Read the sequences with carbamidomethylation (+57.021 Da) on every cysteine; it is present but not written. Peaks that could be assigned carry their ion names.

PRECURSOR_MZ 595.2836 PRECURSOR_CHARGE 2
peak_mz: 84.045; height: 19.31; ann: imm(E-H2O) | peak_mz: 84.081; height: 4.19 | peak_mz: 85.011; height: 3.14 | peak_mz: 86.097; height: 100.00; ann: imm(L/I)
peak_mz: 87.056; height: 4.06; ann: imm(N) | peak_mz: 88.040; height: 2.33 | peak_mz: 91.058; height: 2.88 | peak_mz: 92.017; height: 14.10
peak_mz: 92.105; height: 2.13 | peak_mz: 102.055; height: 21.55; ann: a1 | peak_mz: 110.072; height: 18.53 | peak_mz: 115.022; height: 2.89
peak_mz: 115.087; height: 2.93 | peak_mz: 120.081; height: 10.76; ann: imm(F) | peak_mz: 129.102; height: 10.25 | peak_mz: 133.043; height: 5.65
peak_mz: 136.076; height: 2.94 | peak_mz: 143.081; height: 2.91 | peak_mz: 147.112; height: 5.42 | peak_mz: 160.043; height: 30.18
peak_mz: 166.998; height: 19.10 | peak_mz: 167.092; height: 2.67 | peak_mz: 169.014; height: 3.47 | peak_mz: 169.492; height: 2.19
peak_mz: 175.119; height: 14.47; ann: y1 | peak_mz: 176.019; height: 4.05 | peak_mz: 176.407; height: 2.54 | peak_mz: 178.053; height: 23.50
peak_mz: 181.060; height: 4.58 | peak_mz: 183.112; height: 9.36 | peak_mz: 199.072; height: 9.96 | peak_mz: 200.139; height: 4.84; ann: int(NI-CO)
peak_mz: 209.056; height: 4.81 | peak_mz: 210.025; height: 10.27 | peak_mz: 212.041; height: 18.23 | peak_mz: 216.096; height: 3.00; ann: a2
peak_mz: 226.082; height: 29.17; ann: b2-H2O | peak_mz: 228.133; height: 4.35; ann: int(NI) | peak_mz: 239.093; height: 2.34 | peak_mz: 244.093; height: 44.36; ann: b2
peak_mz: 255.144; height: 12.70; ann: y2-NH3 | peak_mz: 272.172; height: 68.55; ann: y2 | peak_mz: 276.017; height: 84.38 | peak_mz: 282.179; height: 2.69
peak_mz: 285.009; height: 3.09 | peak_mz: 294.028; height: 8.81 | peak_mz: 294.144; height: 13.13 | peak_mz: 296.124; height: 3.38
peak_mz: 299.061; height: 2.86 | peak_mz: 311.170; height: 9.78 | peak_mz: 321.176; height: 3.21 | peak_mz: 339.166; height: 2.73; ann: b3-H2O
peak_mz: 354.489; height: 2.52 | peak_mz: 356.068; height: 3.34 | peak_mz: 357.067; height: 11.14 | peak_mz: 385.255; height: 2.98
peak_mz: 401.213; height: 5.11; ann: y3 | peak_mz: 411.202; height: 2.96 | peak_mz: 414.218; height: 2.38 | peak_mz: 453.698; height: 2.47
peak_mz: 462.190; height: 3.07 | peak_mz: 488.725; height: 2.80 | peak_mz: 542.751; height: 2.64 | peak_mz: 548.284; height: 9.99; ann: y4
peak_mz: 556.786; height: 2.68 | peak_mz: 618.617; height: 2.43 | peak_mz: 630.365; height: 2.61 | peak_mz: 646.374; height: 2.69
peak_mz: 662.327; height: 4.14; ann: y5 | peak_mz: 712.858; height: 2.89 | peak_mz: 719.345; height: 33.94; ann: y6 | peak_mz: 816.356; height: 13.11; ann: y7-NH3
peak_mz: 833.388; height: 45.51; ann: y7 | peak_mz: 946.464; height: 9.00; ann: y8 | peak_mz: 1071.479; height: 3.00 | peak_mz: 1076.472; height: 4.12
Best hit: ENINGNFEPR (confident)
Modified residues: none
Chemical formula: C50H76N16O18
Monoisotopic mass: 1188.5523 Da
Backbone bonds with an ion: 8 of 9
From protein: Isoform 3 of Autotaxin (ENPP2, Q13822-3)
Protein positions: 608-617
Protein's organism: Homo sapiens
Observed mass: 1188.553 Da
Order taken from the database: E1-N2

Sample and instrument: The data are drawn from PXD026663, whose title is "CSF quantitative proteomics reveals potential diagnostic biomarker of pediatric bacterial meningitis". The origin of the sample is Homo sapiens. Experimental condition: material: cerebrospinal fluid. enzyme=trypsin. Analysis was carried out on Q Exactive. Charge deconvolution was applied to those fragments whose charge was readable.